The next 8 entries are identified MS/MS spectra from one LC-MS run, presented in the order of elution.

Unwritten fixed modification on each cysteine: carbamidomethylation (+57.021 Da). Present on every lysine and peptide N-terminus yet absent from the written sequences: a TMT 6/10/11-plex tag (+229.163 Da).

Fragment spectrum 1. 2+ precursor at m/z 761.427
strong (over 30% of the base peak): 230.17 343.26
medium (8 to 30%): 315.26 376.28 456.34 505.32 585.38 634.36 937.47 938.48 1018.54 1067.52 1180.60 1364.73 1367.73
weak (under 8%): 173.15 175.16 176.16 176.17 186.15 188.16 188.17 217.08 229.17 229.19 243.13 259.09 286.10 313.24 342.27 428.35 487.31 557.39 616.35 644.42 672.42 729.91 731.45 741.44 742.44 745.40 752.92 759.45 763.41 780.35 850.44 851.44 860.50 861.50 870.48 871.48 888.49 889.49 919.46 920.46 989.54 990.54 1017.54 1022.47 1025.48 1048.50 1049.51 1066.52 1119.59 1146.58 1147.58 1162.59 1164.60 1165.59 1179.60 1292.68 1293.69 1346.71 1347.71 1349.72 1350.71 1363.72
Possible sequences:
#1 ILESSEEEK [very strong]
PTMs: only the fixed ones; Formula: C60[13C]8H114N12[15N]2O24; Monoisotopic mass: 1520.8339 Da; Precursor neutral mass: 1520.839 Da
Matched peaks: y1 = 376.28, y2 = 505.32, y3 = 634.36, y4 = 763.41, y5 = 850.44, y6 = 937.47, y7 = 1066.52, y8 = 1179.60, b1 = 343.26, b2 = 456.34, b3 = 585.38, b4 = 672.42, b5 = 759.45, b6 = 888.49, b7 = 1017.54, b8 = 1146.58, y2-H2O = 487.31, y3-H2O = 616.35, y4-H2O = 745.40, y6-H2O = 919.46, y7-H2O = 1048.50, b5-H2O = 741.44, b6-H2O = 870.48, a1 = 315.26, a2 = 428.35, a3 = 557.39, a4 = 644.42, a5 = 731.45, a6 = 860.50, a7 = 989.54, int(ES) = 217.08, int(LE) = 243.13, int(EE) = 259.09, whole tag = 230.17, y5 M+1 = 851.44

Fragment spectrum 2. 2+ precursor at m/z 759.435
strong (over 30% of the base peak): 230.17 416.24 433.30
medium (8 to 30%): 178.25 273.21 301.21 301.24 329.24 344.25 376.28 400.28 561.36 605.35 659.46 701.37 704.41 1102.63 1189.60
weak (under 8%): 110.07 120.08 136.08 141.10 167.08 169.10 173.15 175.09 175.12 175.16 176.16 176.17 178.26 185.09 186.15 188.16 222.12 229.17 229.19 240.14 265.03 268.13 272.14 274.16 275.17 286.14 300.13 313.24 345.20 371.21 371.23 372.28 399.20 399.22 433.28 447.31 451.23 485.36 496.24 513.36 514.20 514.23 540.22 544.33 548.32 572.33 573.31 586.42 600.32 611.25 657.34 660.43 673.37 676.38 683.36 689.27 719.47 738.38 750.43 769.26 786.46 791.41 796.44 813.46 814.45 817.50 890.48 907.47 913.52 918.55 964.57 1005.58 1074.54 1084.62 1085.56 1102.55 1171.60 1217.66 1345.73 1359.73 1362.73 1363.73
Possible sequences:
#1 ADPSTIVGDGK [very strong]
PTMs: only the fixed ones; Formula: C60[13C]8H114N14[15N]2O22; Monoisotopic mass: 1516.8503 Da; Precursor neutral mass: 1516.855 Da
Matched peaks: y1 = 376.28, y2 = 433.30, y3 = 548.32, y4 = 605.35, y5 = 704.41, y6 = 817.50, y7 = 918.55, y8 = 1005.58, y9 = 1102.63, y10 = 1217.66, b1 = 301.21, b2 = 416.24, b4 = 600.32, b5 = 701.37, b6 = 814.45, b7 = 913.52, b9 = 1085.56, y9-H2O = 1084.62, b5-H2O = 683.36, b6-H2O = 796.44, a1 = 273.21, a4 = 572.33, a5 = 673.37, a6 = 786.46, precursor-H2O(2+) = 750.43, int(PST-H2O) = 268.13, int(PST) = 286.14, int(TIVG) = 371.23, int(PSTI) = 399.22, whole tag = 230.17

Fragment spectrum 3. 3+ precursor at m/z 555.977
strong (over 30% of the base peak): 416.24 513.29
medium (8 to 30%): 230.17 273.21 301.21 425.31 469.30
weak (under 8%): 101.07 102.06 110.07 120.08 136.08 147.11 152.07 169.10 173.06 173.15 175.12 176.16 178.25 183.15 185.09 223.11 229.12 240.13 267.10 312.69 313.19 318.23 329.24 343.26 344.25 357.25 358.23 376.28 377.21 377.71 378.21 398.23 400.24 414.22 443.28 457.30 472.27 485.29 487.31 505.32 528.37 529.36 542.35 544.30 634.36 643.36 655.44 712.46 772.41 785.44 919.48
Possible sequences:
#1 EQGVEFIEEK [strong]
PTMs: only the fixed ones; Formula: C69[13C]8H122N14[15N]2O24; Monoisotopic mass: 1664.9027 Da; Precursor neutral mass: 1664.909 Da
Matched peaks: y1 = 376.28, y2 = 505.32, y3 = 634.36, b3 = 544.30, b4 = 643.36, b5 = 772.41, b6 = 919.48, y2-H2O = 487.31, immonium Q = 101.07, immonium E = 102.06, immonium F = 120.08, whole tag = 230.17

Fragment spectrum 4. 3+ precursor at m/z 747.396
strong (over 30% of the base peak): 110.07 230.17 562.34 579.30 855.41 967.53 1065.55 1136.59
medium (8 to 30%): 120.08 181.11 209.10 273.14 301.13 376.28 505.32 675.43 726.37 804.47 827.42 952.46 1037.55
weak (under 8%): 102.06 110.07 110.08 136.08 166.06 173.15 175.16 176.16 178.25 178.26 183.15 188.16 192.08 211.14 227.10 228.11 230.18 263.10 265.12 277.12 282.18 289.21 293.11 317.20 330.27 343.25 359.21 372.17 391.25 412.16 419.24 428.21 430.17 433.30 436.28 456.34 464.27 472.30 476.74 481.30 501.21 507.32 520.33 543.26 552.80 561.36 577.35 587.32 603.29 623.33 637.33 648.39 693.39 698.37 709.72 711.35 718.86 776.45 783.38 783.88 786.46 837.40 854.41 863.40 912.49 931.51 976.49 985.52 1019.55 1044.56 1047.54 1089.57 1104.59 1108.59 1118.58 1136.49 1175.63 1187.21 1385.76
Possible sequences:
#1 SFDFEPLAHYEIGEK [very strong]
PTMs: only the fixed ones; Formula: C99[13C]8H156N20[15N]2O30; Monoisotopic mass: 2239.1567 Da; Precursor neutral mass: 2239.166 Da
Matched peaks: y1 = 376.28, y2 = 505.32, y3 = 562.34, y4 = 675.43, y5 = 804.47, y6 = 967.53, y7 = 1104.59, y7(2+) = 552.80, y8 = 1175.63, y10 = 1385.76, y10(2+) = 693.39, b1 = 317.20, b2 = 464.27, b3 = 579.30, b4 = 726.37, b5 = 855.41, b6 = 952.46, b7 = 1065.55, b8 = 1136.59, b9(2+) = 637.33, b10(2+) = 718.86, b11(2+) = 783.38, y5-H2O = 786.46, b5-H2O = 837.40, b7-H2O = 1047.54, b8-H2O = 1118.58, a1 = 289.21, a2 = 436.28, a4 = 698.37, a5 = 827.42, a7 = 1037.55, a8 = 1108.59, int(AH-CO) = 181.11, int(PL-CO) = 183.15, int(AH) = 209.10, int(PL) = 211.14, int(EP) = 227.10, int(FD) = 263.10, int(YE-CO) = 265.12, int(HY-CO) = 273.14, int(FE) = 277.12, int(PLA) = 282.18, int(YE) = 293.11, int(HY) = 301.13, int(AHY) = 372.17, int(HYE-H2O) = 412.16, int(PLAH) = 419.24, int(HYE) = 430.17, int(AHYE) = 501.21, int(HYEI) = 543.26, int(PLAHYE) = 711.35, immonium E = 102.06, immonium H = 110.07, immonium F = 120.08, immonium Y = 136.08, whole tag = 230.17, b11(2+) M+1 = 783.88

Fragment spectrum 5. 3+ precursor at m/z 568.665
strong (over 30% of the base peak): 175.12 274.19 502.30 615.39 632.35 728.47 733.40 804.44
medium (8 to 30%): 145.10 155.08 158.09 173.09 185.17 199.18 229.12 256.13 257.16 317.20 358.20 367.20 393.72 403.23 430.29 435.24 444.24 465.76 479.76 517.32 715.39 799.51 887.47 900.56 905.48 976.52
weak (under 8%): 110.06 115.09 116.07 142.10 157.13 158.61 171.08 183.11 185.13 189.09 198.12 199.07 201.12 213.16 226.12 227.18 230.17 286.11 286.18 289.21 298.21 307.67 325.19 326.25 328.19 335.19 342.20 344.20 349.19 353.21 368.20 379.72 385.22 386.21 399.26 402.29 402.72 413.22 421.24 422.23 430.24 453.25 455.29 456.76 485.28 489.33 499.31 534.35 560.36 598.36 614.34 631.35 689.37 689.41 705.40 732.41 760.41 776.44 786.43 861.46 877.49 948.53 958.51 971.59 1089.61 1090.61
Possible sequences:
#1 SLSDTATALLVEVR [very strong]
PTMs: only the fixed ones; Formula: C71[13C]4H131N18[15N]O25; Monoisotopic mass: 1702.9668 Da; Precursor neutral mass: 1702.973 Da
Matched peaks: y1 = 175.12, y2 = 274.19, y3 = 403.23, y4 = 502.30, y5 = 615.39, y6 = 728.47, y7 = 799.51, y8 = 900.56, y9 = 971.59, b1 = 317.20, b2 = 430.29, b3 = 517.32, b4 = 632.35, b5 = 733.40, b6 = 804.44, b7 = 905.48, b8 = 976.52, b9 = 1089.61, y1-NH3 = 158.09, y2-NH3 = 257.16, y3-H2O = 385.22, y3-NH3 = 386.21, y4-NH3 = 485.28, y5-NH3 = 598.36, b3-H2O = 499.31, b4-H2O = 614.34, b5-H2O = 715.39, b6-H2O = 786.43, b7-H2O = 887.47, b8-H2O = 958.51, a1 = 289.21, a2 = 402.29, a3 = 489.33, a5 = 705.40, a6 = 776.44, a7 = 877.49, a8 = 948.53, int(TA-CO) = 145.10, int(TA-H2O) = 155.08, int(AL-CO) = 157.13, int(TA) = 173.09, int(LS-H2O) = 183.11, int(AL) = 185.13, int(LV-CO) = 185.17, int(LL-CO) = 199.18, int(LS) = 201.12, int(LV) = 213.16, int(LL) = 227.18, int(VE) = 229.12, int(TAL) = 286.18, int(ALL) = 298.21, int(LLV) = 326.25, int(VEV) = 328.19, int(LVE) = 342.20, int(TALL) = 399.26, int(LLVE) = 455.29, whole tag = 230.17, b9 M+1 = 1090.61

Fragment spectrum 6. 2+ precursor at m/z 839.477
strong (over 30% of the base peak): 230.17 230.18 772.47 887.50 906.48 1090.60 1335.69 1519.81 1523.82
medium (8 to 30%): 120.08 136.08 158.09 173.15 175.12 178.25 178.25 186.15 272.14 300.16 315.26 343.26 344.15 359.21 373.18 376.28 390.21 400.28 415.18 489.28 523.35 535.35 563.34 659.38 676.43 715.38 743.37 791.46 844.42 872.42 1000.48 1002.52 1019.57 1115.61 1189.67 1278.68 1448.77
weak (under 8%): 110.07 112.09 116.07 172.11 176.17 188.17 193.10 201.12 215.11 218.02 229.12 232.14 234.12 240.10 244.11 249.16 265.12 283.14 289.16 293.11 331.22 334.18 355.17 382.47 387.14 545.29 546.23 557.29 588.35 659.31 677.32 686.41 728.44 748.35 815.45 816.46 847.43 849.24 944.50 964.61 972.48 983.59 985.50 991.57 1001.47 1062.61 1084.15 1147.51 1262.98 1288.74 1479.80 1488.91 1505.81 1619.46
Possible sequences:
#1 LGYLDDLAVVTGGR [very strong]
PTMs: only the fixed ones; Formula: C72[13C]4H125N18[15N]O23; Monoisotopic mass: 1676.9300 Da; Precursor neutral mass: 1676.939 Da
Matched peaks: y1 = 175.12, y2 = 232.14, y3 = 289.16, y4 = 390.21, y5 = 489.28, y6 = 588.35, y7 = 659.38, y8 = 772.47, y9 = 887.50, y10 = 1002.52, y11 = 1115.61, y12 = 1278.68, y13 = 1335.69, b1 = 343.26, b2 = 400.28, b3 = 563.34, b4 = 676.43, b5 = 791.46, b6 = 906.48, b7 = 1019.57, b8 = 1090.60, b9 = 1189.67, b10 = 1288.74, y1-NH3 = 158.09, y2-NH3 = 215.11, y3-NH3 = 272.14, y4-NH3 = 373.18, y10-NH3 = 985.50, a1 = 315.26, a3 = 535.35, a7 = 991.57, a8 = 1062.61, int(VT) = 201.12, int(LD) = 229.12, int(DLA) = 300.16, int(GYL) = 334.18, int(LDD) = 344.15, int(DDLA) = 415.18, immonium R-NH3 = 112.09, immonium Y = 136.08, whole tag = 230.17

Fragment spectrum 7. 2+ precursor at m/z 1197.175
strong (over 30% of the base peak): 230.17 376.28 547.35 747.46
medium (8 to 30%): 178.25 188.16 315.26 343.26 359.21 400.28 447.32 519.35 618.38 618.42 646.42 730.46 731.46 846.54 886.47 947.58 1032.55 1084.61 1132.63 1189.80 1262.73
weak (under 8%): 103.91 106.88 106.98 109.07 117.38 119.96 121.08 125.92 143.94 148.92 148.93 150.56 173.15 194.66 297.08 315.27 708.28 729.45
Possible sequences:
#1 IGFVTVTSVEVADDLGNAK [very strong]
PTMs: only the fixed ones; Formula: C101[13C]8H179N23[15N]2O34; Monoisotopic mass: 2392.3255 Da; Precursor neutral mass: 2392.335 Da
Matched peaks: y1 = 376.28, y2 = 447.32, y4 = 618.38, y5 = 731.46, y8 = 1032.55, b1 = 343.26, b2 = 400.28, b3 = 547.35, b4 = 646.42, b5 = 747.46, b6 = 846.54, b7 = 947.58, b10 = 1262.73, b5-H2O = 729.45, a1 = 315.26, a3 = 519.35, a4 = 618.42, whole tag = 230.17

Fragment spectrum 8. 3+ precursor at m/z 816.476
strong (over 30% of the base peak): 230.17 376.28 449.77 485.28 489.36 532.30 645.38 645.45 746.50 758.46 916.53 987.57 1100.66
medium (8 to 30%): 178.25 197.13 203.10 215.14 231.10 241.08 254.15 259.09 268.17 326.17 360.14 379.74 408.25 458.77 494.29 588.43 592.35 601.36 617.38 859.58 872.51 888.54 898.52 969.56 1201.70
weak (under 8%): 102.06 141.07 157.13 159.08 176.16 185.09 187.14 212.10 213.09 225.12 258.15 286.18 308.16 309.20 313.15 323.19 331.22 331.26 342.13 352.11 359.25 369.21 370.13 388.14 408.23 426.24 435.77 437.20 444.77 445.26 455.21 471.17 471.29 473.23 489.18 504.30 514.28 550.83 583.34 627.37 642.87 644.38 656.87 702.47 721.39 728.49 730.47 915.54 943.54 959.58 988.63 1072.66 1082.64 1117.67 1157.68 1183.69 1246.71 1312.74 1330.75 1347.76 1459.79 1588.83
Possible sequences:
#1 TNSLLGTALTEEEITGVLK [very strong]
PTMs: only the fixed ones; Formula: C102[13C]8H189N23[15N]2O36; Monoisotopic mass: 2446.3936 Da; Precursor neutral mass: 2446.406 Da
Matched peaks: y1 = 376.28, y2 = 489.36, y3 = 588.43, y4 = 645.45, y5 = 746.50, y6 = 859.58, y7 = 988.63, y8 = 1117.67, y9 = 1246.71, y10 = 1347.76, b1 = 331.22, b2 = 445.26, b3 = 532.30, b4 = 645.38, b5 = 758.46, b7 = 916.53, b8 = 987.57, b9 = 1100.66, b10 = 1201.70, b11 = 1330.75, b12 = 1459.79, b13 = 1588.83, y1-NH3 = 359.25, y5-H2O = 728.49, y8-NH3(2+) = 550.83, b3-H2O = 514.28, b4-H2O = 627.37, b7-H2O = 898.52, b8-H2O = 969.56, b9-H2O = 1082.64, b10-H2O = 1183.69, b11-H2O = 1312.74, a3 = 504.30, a4 = 617.38, a5 = 730.47, a7 = 888.54, a8 = 959.58, a9 = 1072.66, int(GT-H2O) = 141.07, int(GT) = 159.08, int(LT-CO) = 187.14, int(LT-H2O) = 197.13, int(TE-CO) = 203.10, int(TE-H2O) = 213.09, int(LT) = 215.14, int(TE) = 231.10, int(EE-H2O) = 241.08, int(TGV) = 258.15, int(EE) = 259.09, int(TAL-H2O) = 268.17, int(TAL) = 286.18, int(TEE-H2O) = 342.13, int(TEE) = 360.14, int(EEE-H2O) = 370.13, int(EEE) = 388.14, int(LTEE) = 473.23, int(TEEE) = 489.18, immonium E = 102.06, whole tag = 230.17

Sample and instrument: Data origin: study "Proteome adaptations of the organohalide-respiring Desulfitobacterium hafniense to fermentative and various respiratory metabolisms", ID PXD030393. Sample organism: Desulfitobacterium hafniense DCB-2. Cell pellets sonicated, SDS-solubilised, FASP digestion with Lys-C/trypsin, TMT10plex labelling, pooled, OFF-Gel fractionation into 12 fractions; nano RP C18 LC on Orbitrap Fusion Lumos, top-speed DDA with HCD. Experimental condition: strain: DCB-2; material: cells; extract: OFF-Gel peptide fraction; fraction: 01. Proteolytic enzyme: trypsin. Instrument = Orbitrap Fusion Lumos; fragmentation = HCD.